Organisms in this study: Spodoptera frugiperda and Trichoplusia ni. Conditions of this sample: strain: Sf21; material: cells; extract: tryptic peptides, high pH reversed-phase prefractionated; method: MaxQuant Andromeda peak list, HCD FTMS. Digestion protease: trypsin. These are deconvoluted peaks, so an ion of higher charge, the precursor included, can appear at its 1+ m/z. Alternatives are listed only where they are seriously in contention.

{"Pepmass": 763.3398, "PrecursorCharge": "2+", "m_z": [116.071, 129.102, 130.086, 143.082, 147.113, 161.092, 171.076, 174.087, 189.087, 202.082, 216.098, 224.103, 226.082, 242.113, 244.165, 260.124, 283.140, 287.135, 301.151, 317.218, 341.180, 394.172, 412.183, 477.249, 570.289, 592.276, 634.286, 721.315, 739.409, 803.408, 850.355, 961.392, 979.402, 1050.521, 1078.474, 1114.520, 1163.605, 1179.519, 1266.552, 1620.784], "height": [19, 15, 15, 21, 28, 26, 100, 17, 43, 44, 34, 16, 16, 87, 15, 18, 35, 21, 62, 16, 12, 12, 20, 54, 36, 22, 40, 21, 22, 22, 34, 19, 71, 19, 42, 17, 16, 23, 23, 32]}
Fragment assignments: 129.10: y(1)-H2O, 130.09: y(1)-NH3, 147.11: y(1), 161.09: a(2), 171.08: b(2)-H2O, 189.09: b(2), 242.11: b(3)-H2O, 260.12: b(3), 317.22: y(3), 477.25: y(4), 592.28: y(5), 721.32: y(6), 850.36: y(7), 961.39: y(8)-H2O, 979.40: y(8), 1078.47: y(9), 1179.52: y(10), 1266.55: y(11)
Assignment: STASTVEEEDC[Carbamidomethyl]GIK (99%)
PTMs: carbamidomethylation on C11
Chemical formula: C60H100N16O28S
Calculated mass: 1524.6614 Da
Backbone bonds with an ion: 11 of 13
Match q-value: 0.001
Source protein: Uncharacterized protein LOC118263676 isoform X1 (LOC118263676, A0A9R0CWN1)
Residues: 159-172
Organism: Spodoptera frugiperda